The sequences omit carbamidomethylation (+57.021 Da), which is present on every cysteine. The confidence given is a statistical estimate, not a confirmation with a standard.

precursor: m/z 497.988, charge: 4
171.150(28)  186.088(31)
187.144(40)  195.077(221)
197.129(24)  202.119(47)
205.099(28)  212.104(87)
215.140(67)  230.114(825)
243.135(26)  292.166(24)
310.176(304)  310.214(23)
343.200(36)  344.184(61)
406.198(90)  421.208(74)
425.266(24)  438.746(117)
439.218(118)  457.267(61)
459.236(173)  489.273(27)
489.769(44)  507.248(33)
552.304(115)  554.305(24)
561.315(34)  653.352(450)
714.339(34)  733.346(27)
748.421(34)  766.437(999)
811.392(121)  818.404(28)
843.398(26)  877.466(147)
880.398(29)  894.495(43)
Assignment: FGVVEEKEEMPCEHLR, probable
Modified residues: only the fixed ones; Molecular formula: C85H133N23O28S2; Share of listed intensity explained: 7%; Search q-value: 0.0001; Residues the ladder does not order: F1-G2, V4-M10, H14-R16
Assigned peaks: 205.099 b(2); 406.198 y(6)^2; 425.266 y(3); 554.305 y(4); 714.339 y(5); 811.392 y(6); 843.398 y(13)^2
Likely interfering peptide: TQITIEYK, 2+, precursor 498.28. Ions: 230.114 b(2); 310.176 y(2); 343.200 b(3); 439.218 y(3); 552.304 y(4); 653.352 y(5); 766.437 y(6); 894.495 y(7)

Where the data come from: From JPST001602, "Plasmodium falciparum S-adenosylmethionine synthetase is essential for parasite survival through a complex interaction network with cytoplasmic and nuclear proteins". Recorded for this sample: organism: Plasmodium falciparum; strain: NF54; extract: streptavidin pull-down of biotinylated proteins; method: nanoLC-MS/MS Orbitrap Exploris 480 DDA positive mode. Proteins were proteolysed with trypsin. The peptide ions were fragmented by HCD.